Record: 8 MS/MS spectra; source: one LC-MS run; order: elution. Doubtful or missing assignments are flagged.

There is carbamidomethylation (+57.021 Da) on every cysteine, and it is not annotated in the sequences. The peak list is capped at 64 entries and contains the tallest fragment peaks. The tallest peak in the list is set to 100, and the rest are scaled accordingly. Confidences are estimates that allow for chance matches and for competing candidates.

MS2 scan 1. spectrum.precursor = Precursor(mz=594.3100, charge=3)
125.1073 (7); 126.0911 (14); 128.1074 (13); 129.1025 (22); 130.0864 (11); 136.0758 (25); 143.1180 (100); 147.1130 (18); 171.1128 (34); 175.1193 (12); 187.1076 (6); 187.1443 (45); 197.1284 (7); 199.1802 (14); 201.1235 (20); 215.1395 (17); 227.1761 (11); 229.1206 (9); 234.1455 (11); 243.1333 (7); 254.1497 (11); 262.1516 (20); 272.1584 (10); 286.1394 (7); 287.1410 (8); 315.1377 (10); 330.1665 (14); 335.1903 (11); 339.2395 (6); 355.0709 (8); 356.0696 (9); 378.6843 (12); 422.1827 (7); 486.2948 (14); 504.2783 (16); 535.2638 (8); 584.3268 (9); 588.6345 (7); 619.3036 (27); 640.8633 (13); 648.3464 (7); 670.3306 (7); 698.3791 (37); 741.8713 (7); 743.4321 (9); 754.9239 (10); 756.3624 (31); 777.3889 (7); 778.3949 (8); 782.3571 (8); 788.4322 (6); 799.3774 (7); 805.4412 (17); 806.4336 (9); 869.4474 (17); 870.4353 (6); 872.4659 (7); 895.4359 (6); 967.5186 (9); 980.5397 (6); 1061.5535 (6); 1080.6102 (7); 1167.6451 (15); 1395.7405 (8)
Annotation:
ion	m/z
a1	143.1180
b1	171.1128
y1	175.1193
y2	262.1516
int(LES)	330.1665
y6 2+	378.6843
y4	504.2783
prec-NH3 3+	588.6345
y5	619.3036
b5	670.3306
y12 2+	741.8713
y6	756.3624
b6-NH3	782.3571
b6	799.3774
y7	869.4474
b7-NH3	895.4359
Sequences that fit:
* (ac)-KQELEEILHDLESR	0.99

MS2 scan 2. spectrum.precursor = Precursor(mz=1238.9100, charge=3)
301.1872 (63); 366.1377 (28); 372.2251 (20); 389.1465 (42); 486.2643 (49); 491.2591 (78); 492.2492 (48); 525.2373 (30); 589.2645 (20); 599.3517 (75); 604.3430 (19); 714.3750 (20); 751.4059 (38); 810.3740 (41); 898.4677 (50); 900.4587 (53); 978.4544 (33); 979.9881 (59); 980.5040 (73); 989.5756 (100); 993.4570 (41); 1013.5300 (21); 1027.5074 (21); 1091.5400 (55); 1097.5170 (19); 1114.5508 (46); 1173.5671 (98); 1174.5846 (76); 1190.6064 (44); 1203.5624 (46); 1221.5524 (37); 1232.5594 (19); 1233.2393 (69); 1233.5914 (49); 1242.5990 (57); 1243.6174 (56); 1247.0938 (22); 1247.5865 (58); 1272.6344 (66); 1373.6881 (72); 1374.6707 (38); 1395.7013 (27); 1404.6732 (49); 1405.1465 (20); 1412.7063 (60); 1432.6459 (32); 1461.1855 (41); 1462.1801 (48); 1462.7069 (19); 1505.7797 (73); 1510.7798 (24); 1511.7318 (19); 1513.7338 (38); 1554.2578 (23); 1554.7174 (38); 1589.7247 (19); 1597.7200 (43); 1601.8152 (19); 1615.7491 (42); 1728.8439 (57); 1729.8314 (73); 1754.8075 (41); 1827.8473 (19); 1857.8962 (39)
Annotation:
ion	m/z
y3	301.1872
y4	372.2251
b4-H2O	389.1465
y5	486.2643
b6-H2O	589.2645
y6	599.3517
y7	714.3750
y8	900.4587
b19-H2O 2+	978.4544
y18 2+	993.4570
y9	1013.5300
y20-H2O 2+	1097.5170
y10	1173.5671
y22 2+	1203.5624
b11	1221.5524
prec-H2O 3+	1232.5594
y23 2+	1247.0938
y23 2+ isotope	1247.5865
y11	1272.6344
y12	1373.6881
y27 2+	1461.1855
y28 2+	1554.2578
y29 2+	1597.7200
b15	1615.7491
b16	1728.8439
y16	1827.8473
Sequences that fit:
* EGYGLSWNSNLSGHLLSASDDHTVCLWDINAGPK as its M+1 isotope	0.60
* EGYGLSWNSN(deam)LSGHLLSASDDHTVCLWDINAGPK	0.25
Deamidation and a 13C precursor both add about 1 Da.

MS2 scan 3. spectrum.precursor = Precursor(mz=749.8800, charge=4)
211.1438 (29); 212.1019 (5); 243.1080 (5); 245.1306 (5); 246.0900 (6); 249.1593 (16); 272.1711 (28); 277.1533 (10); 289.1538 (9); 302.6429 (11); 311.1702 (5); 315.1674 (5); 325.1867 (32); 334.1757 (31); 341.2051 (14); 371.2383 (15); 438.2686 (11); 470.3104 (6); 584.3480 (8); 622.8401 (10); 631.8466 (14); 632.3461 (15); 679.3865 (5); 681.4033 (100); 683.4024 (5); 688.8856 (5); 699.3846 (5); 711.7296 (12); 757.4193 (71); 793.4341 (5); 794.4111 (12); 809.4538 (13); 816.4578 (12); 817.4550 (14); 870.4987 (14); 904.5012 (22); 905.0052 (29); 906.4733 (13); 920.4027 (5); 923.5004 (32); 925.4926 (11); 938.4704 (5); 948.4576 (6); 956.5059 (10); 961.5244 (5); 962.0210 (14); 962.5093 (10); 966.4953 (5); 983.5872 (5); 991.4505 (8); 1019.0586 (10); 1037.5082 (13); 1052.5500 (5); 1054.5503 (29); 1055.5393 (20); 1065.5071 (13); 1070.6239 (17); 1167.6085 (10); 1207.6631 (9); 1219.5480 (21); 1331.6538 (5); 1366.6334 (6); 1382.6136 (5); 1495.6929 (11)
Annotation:
ion	m/z
y2	272.1711
int(PNV)	311.1702
b3	334.1757
y6 2+	341.2051
y3	371.2383
y4	470.3104
y5	584.3480
y6	681.4033
y7	809.4538
y8-NH3	906.4733
y8	923.5004
b9-H2O	962.5093
y9-NH3	1037.5082
y9	1054.5503
y10	1167.6085
y23 2+	1331.6538
Sequences that fit:
* AVYLGELPHDQDVVEYIMNQPNVVPR as its M+1 isotope	0.90

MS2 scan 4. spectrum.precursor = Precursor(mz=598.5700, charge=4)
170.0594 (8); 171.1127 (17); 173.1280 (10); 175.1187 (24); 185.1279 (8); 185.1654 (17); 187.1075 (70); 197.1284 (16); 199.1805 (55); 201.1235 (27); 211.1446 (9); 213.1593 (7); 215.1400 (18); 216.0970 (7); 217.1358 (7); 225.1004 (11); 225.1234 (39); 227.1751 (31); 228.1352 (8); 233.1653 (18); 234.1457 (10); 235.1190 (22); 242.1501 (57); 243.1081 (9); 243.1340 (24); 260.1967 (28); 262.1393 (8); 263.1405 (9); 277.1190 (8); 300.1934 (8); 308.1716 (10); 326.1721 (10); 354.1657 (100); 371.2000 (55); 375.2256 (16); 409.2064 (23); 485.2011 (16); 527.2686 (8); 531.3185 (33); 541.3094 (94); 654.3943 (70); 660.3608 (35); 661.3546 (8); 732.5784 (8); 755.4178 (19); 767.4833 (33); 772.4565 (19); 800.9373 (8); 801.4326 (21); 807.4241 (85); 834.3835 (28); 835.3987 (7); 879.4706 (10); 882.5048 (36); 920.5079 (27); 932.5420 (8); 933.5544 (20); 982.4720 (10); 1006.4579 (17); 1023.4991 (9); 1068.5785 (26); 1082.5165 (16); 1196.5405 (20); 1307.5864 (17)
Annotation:
ion	m/z
b2	187.1075
y2	234.1457
b3	300.1934
int(GIH)	308.1716
y3	371.2000
y5	541.3094
y6	654.3943
y7	767.4833
y14 2+	800.9373
y14 2+ isotope	801.4326
y8	882.5048
y9	1068.5785
Sequences that fit:
* SVLQNTFPHANIWDILGIHSK as its M+1 isotope	0.50
* SVLQN(deam)TFPHANIWDILGIHSK	0.20
* SVLQNTFPHAN(deam)IWDILGIHSK	0.10
* SVLQ(deam)NTFPHANIWDILGIHSK	0.10

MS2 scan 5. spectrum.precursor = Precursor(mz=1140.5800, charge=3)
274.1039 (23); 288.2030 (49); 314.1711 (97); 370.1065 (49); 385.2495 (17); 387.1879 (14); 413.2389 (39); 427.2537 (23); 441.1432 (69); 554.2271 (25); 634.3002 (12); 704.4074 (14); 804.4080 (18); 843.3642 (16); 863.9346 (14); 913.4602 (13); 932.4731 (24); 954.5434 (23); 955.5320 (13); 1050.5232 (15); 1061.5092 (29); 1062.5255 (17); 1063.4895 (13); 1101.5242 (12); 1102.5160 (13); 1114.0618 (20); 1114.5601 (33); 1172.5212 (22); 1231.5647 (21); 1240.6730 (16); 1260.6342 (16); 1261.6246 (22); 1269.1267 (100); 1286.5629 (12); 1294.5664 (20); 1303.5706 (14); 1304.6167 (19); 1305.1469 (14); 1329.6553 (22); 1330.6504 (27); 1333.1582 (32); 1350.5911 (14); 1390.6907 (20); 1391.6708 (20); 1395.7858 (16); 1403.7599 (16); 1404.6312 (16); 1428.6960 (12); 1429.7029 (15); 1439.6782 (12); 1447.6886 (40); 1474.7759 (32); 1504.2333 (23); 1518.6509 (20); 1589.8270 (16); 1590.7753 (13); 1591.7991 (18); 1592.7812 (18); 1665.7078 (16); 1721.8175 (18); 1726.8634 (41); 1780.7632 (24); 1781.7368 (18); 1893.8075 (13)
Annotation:
ion	m/z
y2	288.2030
b3	314.1711
b4	413.2389
int(DVVL)	427.2537
y6	704.4074
y15 2+	863.9346
y16 2+	913.4602
y8	954.5434
y20 2+	1114.0618
y20 2+ isotope	1114.5601
y11	1240.6730
y23-NH3 2+	1260.6342
y23 2+	1269.1267
y25 2+	1333.1582
y26 2+	1390.6907
b15-NH3	1391.6708
y12	1403.7599
y27 2+	1447.6886
y13	1474.7759
y28 2+	1504.2333
y14	1589.8270
y15	1726.8634
Sequences that fit:
* VDVVLNDGAPNVGASWVHDAYSQAHLTLMALR	0.99

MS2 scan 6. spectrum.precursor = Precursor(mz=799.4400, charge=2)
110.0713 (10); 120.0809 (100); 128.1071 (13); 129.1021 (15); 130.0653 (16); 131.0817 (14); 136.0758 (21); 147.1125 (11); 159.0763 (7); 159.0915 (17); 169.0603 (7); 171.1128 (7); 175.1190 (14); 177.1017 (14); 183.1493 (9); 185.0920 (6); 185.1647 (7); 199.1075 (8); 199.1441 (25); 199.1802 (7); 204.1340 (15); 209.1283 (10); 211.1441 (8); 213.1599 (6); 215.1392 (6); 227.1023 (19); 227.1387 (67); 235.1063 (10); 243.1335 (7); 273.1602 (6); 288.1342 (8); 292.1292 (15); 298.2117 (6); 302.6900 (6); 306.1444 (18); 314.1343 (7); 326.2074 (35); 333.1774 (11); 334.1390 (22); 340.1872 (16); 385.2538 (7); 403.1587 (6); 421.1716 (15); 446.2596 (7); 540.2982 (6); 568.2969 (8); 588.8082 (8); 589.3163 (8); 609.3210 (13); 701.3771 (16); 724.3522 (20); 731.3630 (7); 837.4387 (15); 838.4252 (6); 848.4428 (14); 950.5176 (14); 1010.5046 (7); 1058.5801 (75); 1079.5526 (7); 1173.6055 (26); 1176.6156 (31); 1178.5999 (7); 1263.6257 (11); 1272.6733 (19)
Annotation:
ion	m/z
imm(F)	120.0809
a1	128.1071
int(AV)	171.1128
y1	175.1190
int(PL-CO)	183.1493
a2	199.1441
b2-H2O	209.1283
int(PL)	211.1441
b2	227.1387
a3	298.2117
b3	326.2074
y3	385.2538
b5	540.2982
y6	701.3771
y7	848.4428
y9	1058.5801
y10	1173.6055
y11	1272.6733
Sequences that fit:
* (ac)-LAVVDPLFGMQPIR	0.99

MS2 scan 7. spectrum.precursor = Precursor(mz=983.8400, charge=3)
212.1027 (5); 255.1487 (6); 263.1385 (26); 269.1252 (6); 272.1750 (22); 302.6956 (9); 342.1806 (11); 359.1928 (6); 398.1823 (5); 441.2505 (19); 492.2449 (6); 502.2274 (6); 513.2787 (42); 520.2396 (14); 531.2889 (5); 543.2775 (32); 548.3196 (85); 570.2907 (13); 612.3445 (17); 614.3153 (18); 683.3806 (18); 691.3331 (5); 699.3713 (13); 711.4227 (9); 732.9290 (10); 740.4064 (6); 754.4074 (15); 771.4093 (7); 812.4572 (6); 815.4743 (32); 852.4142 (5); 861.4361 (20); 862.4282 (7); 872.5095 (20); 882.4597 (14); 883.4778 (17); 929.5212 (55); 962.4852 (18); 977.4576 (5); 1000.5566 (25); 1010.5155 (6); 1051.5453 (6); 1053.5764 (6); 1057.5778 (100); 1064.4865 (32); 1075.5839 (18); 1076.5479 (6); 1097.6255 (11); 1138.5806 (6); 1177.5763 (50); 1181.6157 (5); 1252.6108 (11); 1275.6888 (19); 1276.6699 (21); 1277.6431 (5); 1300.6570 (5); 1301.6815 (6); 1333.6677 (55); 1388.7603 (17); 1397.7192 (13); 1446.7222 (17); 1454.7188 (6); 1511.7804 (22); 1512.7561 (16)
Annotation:
ion	m/z
int(GGP)	212.1027
int(GGPG)	269.1252
a2	272.1750
int(PPF)	342.1806
int(GPGW)	398.1823
int(PPFV)	441.2505
y4-NH3	531.2889
y4	548.3196
int(PPFVE)	570.2907
int(PPFVEL)	683.3806
y14 2+	699.3713
b6	740.4064
y7	815.4743
y8	872.5095
y9	929.5212
y10	1000.5566
b9	1053.5764
y11	1057.5778
b10	1181.6157
y25 2+	1276.6699
y13	1300.6570
y14	1397.7192
y16	1511.7804
Sequences that fit:
* WLPPFVELAQQQGGPGWGAGGPGLPLYR as its M+1 isotope	0.40
* WLPPFVELAQQQ(deam)GGPGWGAGGPGLPLYR	0.20
* WLPPFVELAQQ(deam)QGGPGWGAGGPGLPLYR	0.20
* WLPPFVELAQ(deam)QQGGPGWGAGGPGLPLYR	0.05
Likely co-fragmented peptide: GLSDFLGVISDTFAPSPDK/2 at m/z 983.49, with y3 359.1928, b5 520.2396, y5 543.2775, y6 614.3153, y8 862.4282, y9 977.4576, y10 1064.4865, y11 1177.5763, y13 1333.6677

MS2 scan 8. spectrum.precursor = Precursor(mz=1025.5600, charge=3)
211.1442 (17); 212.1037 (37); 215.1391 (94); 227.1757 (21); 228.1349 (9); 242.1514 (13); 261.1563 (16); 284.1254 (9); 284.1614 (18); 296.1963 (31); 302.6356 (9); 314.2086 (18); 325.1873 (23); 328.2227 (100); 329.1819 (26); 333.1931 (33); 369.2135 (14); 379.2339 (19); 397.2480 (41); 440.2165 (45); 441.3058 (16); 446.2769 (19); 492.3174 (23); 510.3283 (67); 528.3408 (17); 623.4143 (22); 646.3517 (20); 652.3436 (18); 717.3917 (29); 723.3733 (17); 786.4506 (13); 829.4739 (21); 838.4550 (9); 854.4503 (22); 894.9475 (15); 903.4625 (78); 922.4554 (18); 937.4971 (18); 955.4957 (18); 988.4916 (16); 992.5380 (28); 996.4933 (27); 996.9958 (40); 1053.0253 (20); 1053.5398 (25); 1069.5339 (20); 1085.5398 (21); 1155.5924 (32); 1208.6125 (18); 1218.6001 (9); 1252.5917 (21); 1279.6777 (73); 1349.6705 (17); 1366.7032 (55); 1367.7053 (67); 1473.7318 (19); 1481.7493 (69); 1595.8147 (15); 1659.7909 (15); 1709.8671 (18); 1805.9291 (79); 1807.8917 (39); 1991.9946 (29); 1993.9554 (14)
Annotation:
ion	m/z
int(PL)	211.1442
int(PN)	212.1037
b2	215.1391
int(IL)	227.1757
int(NI)	228.1349
int(IQ)	242.1514
int(GEP)	284.1254
int(LLS-H2O)	296.1963
int(LLS)	314.2086
int(PNI)	325.1873
b3	328.2227
int(SIQ)	329.1819
y2	333.1931
int(PNID)	440.2165
b4	441.3058
y3	446.2769
b5-H2O	510.3283
b5	528.3408
b6-H2O	623.4143
y5	646.3517
y6	717.3917
y7	854.4503
y16-NH3 2+	894.9475
y16 2+	903.4625
y8-H2O	937.4971
y8	955.4957
y18 2+	996.4933
y18 2+ isotope	996.9958
y19 2+	1053.0253
y9	1069.5339
y22-NH3 2+	1208.6125
y11	1279.6777
y12-NH3	1349.6705
y12	1366.7032
y12 isotope	1367.7053
y13	1481.7493
y16	1805.9291
y18	1991.9946
Sequences that fit:
* TILLSIQSLLGEPNIDSPLNTHAAELWK as its M+1 isotope	0.90

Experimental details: The sample was taken from Homo sapiens. Recorded for this sample: strain: OVISE; material: cultured cells; genotype: ARID1A mutant with tet-inducible wild-type ARID1A; treatment: vehicle (DMSO); time: 96 h; medium: RPMI 1640 with 10% fetal calf serum. Protein digestion was performed with trypsin. Fragmentation: HCD.